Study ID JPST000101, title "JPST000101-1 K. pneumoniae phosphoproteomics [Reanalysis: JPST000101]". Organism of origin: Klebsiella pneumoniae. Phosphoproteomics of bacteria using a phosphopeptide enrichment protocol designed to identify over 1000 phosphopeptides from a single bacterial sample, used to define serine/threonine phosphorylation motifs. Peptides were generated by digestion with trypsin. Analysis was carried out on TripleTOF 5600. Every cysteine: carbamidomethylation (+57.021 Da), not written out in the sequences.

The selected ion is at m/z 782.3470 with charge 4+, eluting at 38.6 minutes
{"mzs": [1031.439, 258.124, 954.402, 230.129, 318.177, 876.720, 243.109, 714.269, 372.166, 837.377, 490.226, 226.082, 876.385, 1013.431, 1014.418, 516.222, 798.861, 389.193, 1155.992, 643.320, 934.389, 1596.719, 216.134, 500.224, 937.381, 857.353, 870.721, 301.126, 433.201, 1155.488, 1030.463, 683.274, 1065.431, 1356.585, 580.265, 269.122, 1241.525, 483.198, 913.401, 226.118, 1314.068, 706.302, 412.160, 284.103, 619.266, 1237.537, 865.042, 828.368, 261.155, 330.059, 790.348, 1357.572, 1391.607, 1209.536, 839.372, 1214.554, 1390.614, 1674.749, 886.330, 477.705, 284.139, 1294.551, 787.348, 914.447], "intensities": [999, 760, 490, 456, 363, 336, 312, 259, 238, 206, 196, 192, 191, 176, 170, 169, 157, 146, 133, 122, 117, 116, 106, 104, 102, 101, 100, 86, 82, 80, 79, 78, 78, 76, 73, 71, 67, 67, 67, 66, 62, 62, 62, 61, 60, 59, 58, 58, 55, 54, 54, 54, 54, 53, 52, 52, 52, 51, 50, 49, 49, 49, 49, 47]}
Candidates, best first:
- AWNQPGNNGQDRDPWGSSKPGGNSEGN[+0.9840]GNK (0.98)
PTMs: deamidation on N27 | Calculated monoisotopic mass: 3125.3572 Da | Mass error: +0.5 ppm | Matched intensity: 66% | Bonds covered: 15 of 29 | Measured neutral mass: 3125.359 Da | Order taken from the database: A1-W2, P5-Q10, D11-D13, P14-W15, G16-S18, G21-N23, N29-K30
Ion assignments:
- 261.16: y2
- 318.18: y3
- 433.20: y4
- 490.23: y5
- 619.27: y6
- 706.30: y7
- 934.39: y10
- 1031.44: y11
- 516.22: y11^2
- 580.27: y12^2
- 1390.61: y15
- 837.38: y17^2
- 1030.46: y20^2
- 1314.07: y26^2
- 876.39: y26^3
- 258.12: b2
- 372.17: b3
- 500.22: b4
- 1013.43: y11-H2O
- 1014.42: y11-NH3
- 828.37: y17-H2O^2
- 483.20: b4-NH3
- 230.13: a2
- 216.13: internal SK
- 226.12: internal QP
- 243.11: internal NQ
- 269.12: internal PGN
- 284.14: internal PW
- 301.13: internal WN
- 643.32: internal PWGSSK
- 876.72: y26^3 iso1
- 1391.61: y15 iso1